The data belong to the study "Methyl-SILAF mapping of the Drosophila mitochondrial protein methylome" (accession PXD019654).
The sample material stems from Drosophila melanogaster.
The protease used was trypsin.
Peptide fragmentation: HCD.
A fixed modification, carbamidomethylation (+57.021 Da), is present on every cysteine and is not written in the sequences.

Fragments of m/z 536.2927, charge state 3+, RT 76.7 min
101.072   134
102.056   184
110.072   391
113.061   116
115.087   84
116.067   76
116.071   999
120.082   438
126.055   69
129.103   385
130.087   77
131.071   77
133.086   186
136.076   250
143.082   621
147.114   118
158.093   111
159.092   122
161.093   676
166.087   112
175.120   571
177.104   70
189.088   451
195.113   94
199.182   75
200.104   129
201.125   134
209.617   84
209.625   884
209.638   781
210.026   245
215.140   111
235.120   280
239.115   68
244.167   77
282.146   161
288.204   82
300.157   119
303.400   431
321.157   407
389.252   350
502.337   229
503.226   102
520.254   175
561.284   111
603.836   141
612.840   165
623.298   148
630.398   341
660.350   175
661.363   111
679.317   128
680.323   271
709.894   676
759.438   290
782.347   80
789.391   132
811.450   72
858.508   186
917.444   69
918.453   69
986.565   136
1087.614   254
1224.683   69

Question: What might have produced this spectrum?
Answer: STPPHTQVEQITLR
Confidence: confident
Close rivals: none found

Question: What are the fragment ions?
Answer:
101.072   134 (Imm-Q)
102.056   184 (Imm-E)
110.072   391 (Imm-H)
113.061   116 (unassigned)
115.087   84 (unassigned)
116.067   76 (unassigned)
116.071   999 (unassigned)
120.082   438 (unassigned)
126.055   69 (unassigned)
129.103   385 (unassigned)
130.087   77 (unassigned)
131.071   77 (unassigned)
133.086   186 (unassigned)
136.076   250 (unassigned)
143.082   621 (unassigned)
147.114   118 (unassigned)
158.093   111 (y1-NH3+)
159.092   122 (unassigned)
161.093   676 (a2+)
166.087   112 (unassigned)
175.120   571 (y1+)
177.104   70 (unassigned)
189.088   451 (b2+)
195.113   94 (unassigned)
199.182   75 (unassigned)
200.104   129 (unassigned)
201.125   134 (unassigned)
209.617   84 (unassigned)
209.625   884 (unassigned)
209.638   781 (unassigned)
210.026   245 (unassigned)
215.140   111 (unassigned)
235.120   280 (unassigned)
239.115   68 (unassigned)
244.167   77 (unassigned)
282.146   161 (unassigned)
288.204   82 (y2+)
300.157   119 (unassigned)
303.400   431 (unassigned)
321.157   407 (unassigned)
389.252   350 (y3+)
502.337   229 (y4+)
503.226   102 (unassigned)
520.254   175 (b5+)
561.284   111 (internal-PPHTQ)
603.836   141 (y10-H2O++)
612.840   165 (y10++)
623.298   148 (unassigned)
630.398   341 (y5+)
660.350   175 (internal-PPHTQV)
661.363   111 (y11++)
679.317   128 (unassigned)
680.323   271 (unassigned)
709.894   676 (y12++)
759.438   290 (y6+)
782.347   80 (unassigned)
789.391   132 (unassigned)
811.450   72 (unassigned)
858.508   186 (y7+)
917.444   69 (unassigned)
918.453   69 (unassigned)
986.565   136 (y8+)
1087.614   254 (y9+)
1224.683   69 (y10+)

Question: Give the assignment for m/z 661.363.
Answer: m/z 661.363, ion y11++, the last 11 residues (PHTQVEQITLR), charge 2+.

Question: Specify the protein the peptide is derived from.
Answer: SD06635p (CG10962, Q95R56), residues 230 to 243; the same sequence is also encoded elsewhere (other genes: 1).

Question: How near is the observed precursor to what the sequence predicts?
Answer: We calculate m/z 536.2898, so the error is +5.5 ppm.